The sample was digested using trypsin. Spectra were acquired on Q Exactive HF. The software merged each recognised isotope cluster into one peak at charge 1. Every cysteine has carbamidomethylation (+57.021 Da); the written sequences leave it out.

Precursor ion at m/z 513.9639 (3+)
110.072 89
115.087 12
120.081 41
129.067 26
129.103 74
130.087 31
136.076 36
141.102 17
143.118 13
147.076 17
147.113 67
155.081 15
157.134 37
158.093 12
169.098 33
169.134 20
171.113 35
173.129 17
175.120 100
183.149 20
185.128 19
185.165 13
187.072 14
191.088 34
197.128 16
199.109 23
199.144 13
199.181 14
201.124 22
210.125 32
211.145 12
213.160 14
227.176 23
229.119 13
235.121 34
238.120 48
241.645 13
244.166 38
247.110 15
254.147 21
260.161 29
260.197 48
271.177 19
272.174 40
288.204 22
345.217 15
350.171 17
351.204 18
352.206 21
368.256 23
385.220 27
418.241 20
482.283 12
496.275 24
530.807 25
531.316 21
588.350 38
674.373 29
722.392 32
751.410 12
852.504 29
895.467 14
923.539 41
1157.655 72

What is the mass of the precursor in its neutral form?
1538.870 Da; that is (m/z − 1.00728) times 3.

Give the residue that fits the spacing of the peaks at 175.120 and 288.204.
They sit 113.084 apart, and that matches leucine or isoleucine (L/I) (residue mass 113.084).

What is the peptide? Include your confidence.
TPALPHASGLLHGLR
Match probability: 0.99

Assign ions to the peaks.
* 175.120 = y(1)
* 288.204 = y(2)
* 482.283 = y(4)
* 241.645 = y(4)^2+
* 852.504 = y(8)
* 923.539 = y(9)
* 530.807 = y(10)^2+
* 1157.655 = y(11)
* 199.109 = b(2)
* 158.093 = y(1)-17
* 271.177 = y(2)-17
* 418.241 = y(8)-17^2+
* 674.373 = b(14)-18^2+
* 171.113 = a(2)
* 110.072 = Imm-H

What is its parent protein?
Xylulose kinase (xylB1, A0ABY3YUZ0), residues 339 to 353.

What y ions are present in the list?
y1, y2, y4, y8, y9, y10 and y11.

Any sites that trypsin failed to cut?
None.